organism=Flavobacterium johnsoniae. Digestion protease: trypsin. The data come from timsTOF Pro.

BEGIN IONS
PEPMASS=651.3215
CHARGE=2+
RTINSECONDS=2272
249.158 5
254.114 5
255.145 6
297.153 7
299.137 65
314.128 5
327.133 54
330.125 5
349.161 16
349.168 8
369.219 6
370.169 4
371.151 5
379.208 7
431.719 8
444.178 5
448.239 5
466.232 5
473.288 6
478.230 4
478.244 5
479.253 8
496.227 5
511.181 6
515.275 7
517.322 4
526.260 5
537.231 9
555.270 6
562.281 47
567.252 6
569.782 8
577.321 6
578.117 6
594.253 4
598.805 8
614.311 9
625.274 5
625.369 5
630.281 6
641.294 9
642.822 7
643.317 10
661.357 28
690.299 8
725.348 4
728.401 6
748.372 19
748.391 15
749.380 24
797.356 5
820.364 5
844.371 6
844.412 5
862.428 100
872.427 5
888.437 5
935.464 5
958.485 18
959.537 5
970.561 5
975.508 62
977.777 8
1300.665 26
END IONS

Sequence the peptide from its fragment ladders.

Given a precursor m/z of 651.3215 and a charge of 2+, the neutral mass equals 1300.628 Da.

y ladder from the C-terminus, baseline water + proton = 19.018:
y ion 349.168: +330.150 = a stretch of undetermined residues
y ion 448.239: +99.071 = V
y ion 562.281: +114.042 = perhaps N, or G + G
y ion 661.357: +99.076 = V
y ion 748.391: +87.034 = S
y ion 862.428: +114.037 = N
y ion 975.508: +113.080 = L/I
What is left from the last y ion to MH+: 326.13 = perhaps Y + Y

b-ion ladder, read starting at the N-terminus, from a single proton (1.007):
b2 327.133: +326.126 = perhaps Y + Y
b ion 641.294: +314.161 = a gap, perhaps K + W

Sequence with mass gaps: {326.126}LNSV{114.042}V{330.150}. L stands for leucine or isoleucine, which have the same mass.

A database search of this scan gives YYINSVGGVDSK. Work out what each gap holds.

- YY: calculated 326.127, observed 326.126
- GG: calculated 114.043, observed 114.042
- DSK: calculated 330.154, observed 330.150
Total: 1300.630 Da calculated, 1300.628 Da from the precursor.

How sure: confident
Interpreted peaks:
299.137 a2
327.133 b2
349.168 y3
431.719 y9^2
448.239 y4
478.230 YINS internal
479.253 y10-H2O^2
537.231 b4-NH3
562.281 y6
569.782 y11^2
641.294 b5
642.822 precursor-NH3^2
643.317 precursor-NH3^2 M+1
661.357 y7
748.391 y8
844.412 y9-H2O
862.428 y9
935.464 b9-H2O
958.485 y10-NH3
975.508 y10